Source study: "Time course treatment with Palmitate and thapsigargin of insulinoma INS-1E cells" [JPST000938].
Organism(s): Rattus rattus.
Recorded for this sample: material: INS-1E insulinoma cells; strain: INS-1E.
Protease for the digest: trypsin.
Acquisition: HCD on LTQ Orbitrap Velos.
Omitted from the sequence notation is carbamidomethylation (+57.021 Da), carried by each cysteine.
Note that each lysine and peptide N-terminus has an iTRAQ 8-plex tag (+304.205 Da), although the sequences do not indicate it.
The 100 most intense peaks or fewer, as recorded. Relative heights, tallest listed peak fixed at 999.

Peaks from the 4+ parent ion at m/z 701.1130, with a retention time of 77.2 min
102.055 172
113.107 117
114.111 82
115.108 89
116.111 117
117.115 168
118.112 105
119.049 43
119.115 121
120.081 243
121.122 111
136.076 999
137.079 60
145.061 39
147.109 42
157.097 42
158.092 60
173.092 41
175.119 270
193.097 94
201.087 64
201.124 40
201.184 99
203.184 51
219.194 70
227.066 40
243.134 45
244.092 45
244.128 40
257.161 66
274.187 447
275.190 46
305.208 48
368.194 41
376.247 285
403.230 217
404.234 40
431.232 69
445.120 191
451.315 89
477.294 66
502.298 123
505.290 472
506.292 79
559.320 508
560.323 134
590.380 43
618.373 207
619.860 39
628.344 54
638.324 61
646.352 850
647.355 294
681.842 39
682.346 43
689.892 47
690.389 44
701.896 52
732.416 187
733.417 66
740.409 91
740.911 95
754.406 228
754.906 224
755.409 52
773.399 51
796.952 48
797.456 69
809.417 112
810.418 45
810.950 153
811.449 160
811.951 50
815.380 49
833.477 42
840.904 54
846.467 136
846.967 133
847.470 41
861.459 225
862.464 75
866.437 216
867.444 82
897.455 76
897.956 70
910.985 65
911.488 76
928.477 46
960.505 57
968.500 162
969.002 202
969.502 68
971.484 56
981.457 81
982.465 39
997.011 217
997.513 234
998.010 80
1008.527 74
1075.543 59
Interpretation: AELNEFLTRELAEDGYSGVEVR
Match probability: 99%
Modified residues: only the fixed ones; Mass error: +1.5 ppm; Explained intensity: 84%; Backbone bonds with an ion: 20 of 21; Neutral mass: 2800.423 Da; Order not fixed by the main ion series: T8-R9
Fragment annotation: 136.08 (imm. Y), 646.35 (y6), 559.32 (y5), 505.29 (b2), 274.19 (y2), 647.36 (y6 isotope), 376.25 (b1), 175.12 (y1), 997.51 (b15++ isotope), 754.41 (b10++), 861.46 (b5), 754.91 (b10++ isotope), 997.01 (b15++), 403.23 (y3), 866.44 (y8), 618.37 (b3), 969.00 (b14++ isotope), 732.42 (b4), 102.06 (imm. E), 117.12 (tag reporter), 968.50 (b14++), 811.45 (b11++ isotope), 810.95 (b11++), 846.47 (b12++), 560.32 (y5 isotope), 846.97 (b12++ isotope), 502.30 (y4), 119.12 (tag reporter), 116.11 (tag reporter), 113.11 (tag reporter), 809.42 (y7), 121.12 (tag reporter), 118.11 (tag reporter), 115.11 (tag reporter), 867.44 (y8 isotope), 114.11 (tag reporter), 981.46 (y9), 998.01 (b15++ 2nd isotope), 506.29 (b2 isotope), 897.46 (y16++), 911.49 (b13++ isotope), 862.46 (b5 isotope), 1008.53 (b6), 897.96 (y16++ isotope), 969.50 (b14++ 2nd isotope), 257.16 (y2-NH3), 733.42 (b4 isotope), 477.29 (a2), 910.99 (b13++), 201.09 (int(AE)), 158.09 (y1-NH3), 137.08 (imm. Y isotope), 628.34 (y6-H2O), 840.90 (y15++), 755.41 (b10++ 2nd isotope), 811.95 (b11++ 2nd isotope), 305.21 (whole tag), 689.89 (b9++), 275.19 (y2 isotope), 810.42 (y7 isotope), 243.13 (int(EL)), 244.09 (int(NE)), 690.39 (b9++ isotope), 590.38 (a3), 157.10 (int(GV)), 833.48 (a5), 847.47 (b12++ 2nd isotope), 173.09 (int(AE-CO)), 244.13 (int(SGV)), 404.23 (y3 isotope), 982.47 (y9 isotope), 145.06 (int(SG))